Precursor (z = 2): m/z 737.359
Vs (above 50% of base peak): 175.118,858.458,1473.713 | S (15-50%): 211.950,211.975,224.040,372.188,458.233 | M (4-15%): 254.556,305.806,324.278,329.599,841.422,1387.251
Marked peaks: {"175.118": "y1 +R", "458.233": "y4 +PGE", "858.458": "y7 +PFR", "372.188": "b3 +[Gln->pyro-Glu]-QFL", "841.422": "y7-17", "1473.713": "precursor"}
Sequences that fit:
* [Gln->pyro-Glu]-QFLEDPFRPGER [probable, 90%]
Mods: cyclisation to pyroglutamate on the N-terminus; Share of listed intensity explained: 70%; Neutral mass: 1472.703 Da

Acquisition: The material is from Bacillus subtilis subsp. subtilis str. 168. Sample conditions: strain: 168. Protein cleavage by trypsin. Spectrometer: Q Exactive.